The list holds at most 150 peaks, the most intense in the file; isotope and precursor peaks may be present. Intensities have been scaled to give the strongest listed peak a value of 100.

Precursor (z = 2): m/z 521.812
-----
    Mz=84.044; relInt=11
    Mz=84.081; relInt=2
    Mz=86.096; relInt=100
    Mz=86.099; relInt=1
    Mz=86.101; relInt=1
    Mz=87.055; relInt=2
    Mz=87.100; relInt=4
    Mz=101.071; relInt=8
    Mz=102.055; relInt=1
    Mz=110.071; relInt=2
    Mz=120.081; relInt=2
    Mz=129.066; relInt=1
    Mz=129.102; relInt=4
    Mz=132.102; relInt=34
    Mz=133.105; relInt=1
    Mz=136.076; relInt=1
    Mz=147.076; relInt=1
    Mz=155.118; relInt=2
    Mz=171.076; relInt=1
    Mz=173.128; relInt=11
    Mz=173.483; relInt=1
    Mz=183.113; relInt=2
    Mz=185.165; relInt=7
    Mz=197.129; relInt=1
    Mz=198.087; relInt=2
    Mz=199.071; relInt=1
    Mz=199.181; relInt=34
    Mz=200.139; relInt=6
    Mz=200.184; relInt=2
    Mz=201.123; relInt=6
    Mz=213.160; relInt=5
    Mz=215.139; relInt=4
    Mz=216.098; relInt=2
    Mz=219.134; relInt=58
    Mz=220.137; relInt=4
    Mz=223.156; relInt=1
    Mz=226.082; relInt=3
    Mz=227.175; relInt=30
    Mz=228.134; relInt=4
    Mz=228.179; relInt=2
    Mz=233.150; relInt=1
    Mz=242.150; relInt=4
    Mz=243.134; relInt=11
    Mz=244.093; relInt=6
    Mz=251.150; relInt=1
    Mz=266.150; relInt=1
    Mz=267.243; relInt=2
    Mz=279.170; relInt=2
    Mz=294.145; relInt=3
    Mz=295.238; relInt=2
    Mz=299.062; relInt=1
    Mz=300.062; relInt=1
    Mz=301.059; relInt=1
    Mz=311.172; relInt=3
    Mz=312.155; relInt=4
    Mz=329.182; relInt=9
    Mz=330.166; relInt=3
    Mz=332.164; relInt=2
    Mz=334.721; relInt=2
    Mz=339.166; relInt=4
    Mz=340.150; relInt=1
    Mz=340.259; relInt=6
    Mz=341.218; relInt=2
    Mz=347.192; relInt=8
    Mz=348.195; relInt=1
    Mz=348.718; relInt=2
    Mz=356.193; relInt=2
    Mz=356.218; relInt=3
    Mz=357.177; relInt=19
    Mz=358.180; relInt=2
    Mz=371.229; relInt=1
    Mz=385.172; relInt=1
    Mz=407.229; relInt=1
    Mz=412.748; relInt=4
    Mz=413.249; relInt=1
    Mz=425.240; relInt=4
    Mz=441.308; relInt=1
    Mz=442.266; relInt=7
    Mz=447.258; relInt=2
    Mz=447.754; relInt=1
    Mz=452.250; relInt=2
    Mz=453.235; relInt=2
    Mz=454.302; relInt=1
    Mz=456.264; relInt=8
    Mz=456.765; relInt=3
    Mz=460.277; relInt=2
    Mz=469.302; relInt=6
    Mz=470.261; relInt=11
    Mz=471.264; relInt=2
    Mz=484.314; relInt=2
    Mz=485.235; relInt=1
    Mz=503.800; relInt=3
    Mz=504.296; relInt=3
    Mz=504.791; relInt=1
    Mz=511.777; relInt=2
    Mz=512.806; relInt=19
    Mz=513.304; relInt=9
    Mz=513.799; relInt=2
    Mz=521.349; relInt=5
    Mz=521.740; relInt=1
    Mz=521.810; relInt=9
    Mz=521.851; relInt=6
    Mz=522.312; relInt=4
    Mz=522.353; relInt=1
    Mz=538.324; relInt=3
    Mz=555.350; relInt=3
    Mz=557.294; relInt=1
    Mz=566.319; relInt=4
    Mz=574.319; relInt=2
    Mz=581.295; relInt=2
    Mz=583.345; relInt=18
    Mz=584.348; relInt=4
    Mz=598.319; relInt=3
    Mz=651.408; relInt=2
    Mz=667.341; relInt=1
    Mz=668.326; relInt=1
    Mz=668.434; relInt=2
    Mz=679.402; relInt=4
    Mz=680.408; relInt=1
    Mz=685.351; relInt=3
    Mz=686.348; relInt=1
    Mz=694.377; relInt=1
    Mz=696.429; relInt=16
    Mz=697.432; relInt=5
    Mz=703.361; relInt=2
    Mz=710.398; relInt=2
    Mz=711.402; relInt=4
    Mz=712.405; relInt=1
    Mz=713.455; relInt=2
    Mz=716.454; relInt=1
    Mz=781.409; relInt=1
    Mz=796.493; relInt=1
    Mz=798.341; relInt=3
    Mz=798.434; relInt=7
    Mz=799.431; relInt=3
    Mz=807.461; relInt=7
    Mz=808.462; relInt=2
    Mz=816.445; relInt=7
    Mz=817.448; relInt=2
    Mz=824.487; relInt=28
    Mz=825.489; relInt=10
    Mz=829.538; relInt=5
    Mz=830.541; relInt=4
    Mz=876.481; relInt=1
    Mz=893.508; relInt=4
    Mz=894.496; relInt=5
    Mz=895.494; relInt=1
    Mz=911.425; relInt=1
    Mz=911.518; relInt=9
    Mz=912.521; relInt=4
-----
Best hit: IILENIQSL
Conf.: 0.99
Intensity explained: 78%
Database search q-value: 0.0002
Source protein: FIGNL1-interacting regulator of recombination and mitosis (FIRRM, Q9NSG2)
Residues: 80-88
Species: Homo sapiens
Neutral mass: 1041.609 Da
What each peak is: immonium L/I 86.096; y2 219.134; a2 199.181; y1 132.102; b2 227.175; b7 824.487; LEN internal 357.177; precursor-H2O++ 512.806; b5 583.345; b6 696.429; ILEN internal 470.261; immonium E-H2O 84.044; LE internal 243.134; b7 M+1 825.489; precursor-H2O++ M+1 513.304; b8 911.518; y3-H2O 329.182; precursor++ 521.810; immonium Q 101.071; y3 347.192; y7 816.445; y7-H2O 798.434; b7-NH3 807.461; y4-H2O 442.266; b3 340.259; EN internal 244.093; b4 469.302; y2-H2O 201.123; NI-CO internal 200.139; b8-NH3 894.496; b6 M+1 697.432; b8-H2O 893.508; LE-CO internal 215.139; b8 M+1 912.521; b5-NH3 566.319; IQ internal 242.150; b6-NH3 679.402; NI internal 228.134; precursor++ M+1 522.312; b5 M+1 584.348; y2 M+1 220.137; LEN-H2O internal 339.166; a5 555.350; ILE internal 356.218; y6-H2O 685.351; y3-NH3 330.166; EN-H2O internal 226.082; y7-H2O M+1 799.431; a2 M+1 200.184; y5 574.319; NIQ internal 356.193; QS internal 216.098; immonium N 87.055; y4 460.277; QS-H2O internal 198.087; y6 703.361; b2 M+1 228.179; a6 668.434; b7-NH3 M+1 808.462; y7 M+1 817.448; LEN internal M+1 358.180; ILEN internal M+1 471.264; ENIQ internal 485.235; a4 441.308; b8-NH3 M+1 895.494; a7 796.493; immonium E 102.055; y3 M+1 348.195; y1 M+1 133.105; b6-NH3 M+1 680.408; y5-NH3 557.294

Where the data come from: The biological source of the sample is Homo sapiens. The sample: run type: fraction series; strain: SK-N-MC expressing HLA-A*02:01; material: cells; health: Ewing sarcoma; treatment: interferon gamma; dose: 100 IU/mL; time: 24 h; extract: HLA class I peptides (bb7.2 immunoprecipitation); fraction: 6. Digestion protocol: none (no protease). The measurements used Orbitrap Fusion as the mass spectrometer and HCD for fragmentation.